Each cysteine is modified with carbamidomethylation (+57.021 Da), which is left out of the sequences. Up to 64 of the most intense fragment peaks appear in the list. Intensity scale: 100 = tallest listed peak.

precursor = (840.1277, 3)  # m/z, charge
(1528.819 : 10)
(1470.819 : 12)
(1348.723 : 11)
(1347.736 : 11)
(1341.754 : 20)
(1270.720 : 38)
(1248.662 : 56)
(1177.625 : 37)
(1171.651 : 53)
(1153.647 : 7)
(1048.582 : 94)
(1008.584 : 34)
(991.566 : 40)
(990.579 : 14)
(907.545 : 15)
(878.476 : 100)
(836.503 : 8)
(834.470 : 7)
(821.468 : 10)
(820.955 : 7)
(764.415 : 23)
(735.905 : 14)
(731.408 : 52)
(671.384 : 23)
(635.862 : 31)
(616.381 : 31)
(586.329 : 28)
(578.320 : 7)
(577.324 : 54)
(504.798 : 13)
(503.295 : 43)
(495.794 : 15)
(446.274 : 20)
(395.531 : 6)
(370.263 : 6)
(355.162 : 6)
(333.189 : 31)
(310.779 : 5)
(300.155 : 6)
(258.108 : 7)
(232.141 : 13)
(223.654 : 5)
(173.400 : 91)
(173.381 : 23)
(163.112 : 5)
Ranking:
#1 VLRPQEIATYVAEGLFDLGITGR: 99%
Mods: none
Precursor error: +0.9 ppm
Explained intensity: 83%
Bonds covered: 15 of 22
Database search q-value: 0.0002
Residues the ladder does not order: V1-I7, G22-R23
What each peak is:
m/z 232.141: y2
m/z 258.108: internal QE
m/z 300.155: internal VAE
m/z 333.189: y3
m/z 355.162: internal PQE
m/z 446.274: y4
m/z 495.794: b9-18^2
m/z 503.295: y5
m/z 504.798: b9^2
m/z 577.324: b10-18^2
m/z 586.329: b10^2
m/z 616.381: y6
m/z 635.862: b11^2
m/z 671.384: b12^2
m/z 731.408: y7
m/z 735.905: b13^2
m/z 764.415: b14^2
m/z 820.955: b15^2
m/z 836.503: b7
m/z 878.476: y8
m/z 907.545: b8
m/z 990.579: b9-18
m/z 991.566: y9
m/z 1008.584: b9
m/z 1048.582: y10
m/z 1153.647: b10-18
m/z 1171.651: b10
m/z 1177.625: y11
m/z 1248.662: y12
m/z 1270.720: b11
m/z 1341.754: b12
m/z 1347.736: y13

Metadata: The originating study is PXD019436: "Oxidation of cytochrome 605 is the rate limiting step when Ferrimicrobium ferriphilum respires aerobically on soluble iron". The sample was obtained from Ferrimicrobium acidiphilum DSM 19497. Sample conditions: run type: fraction series; strain: DSM 19497; material: cells; fraction: basic reverse phase fraction 07. Protease used: trypsin. Instrument: Orbitrap Fusion, HCD.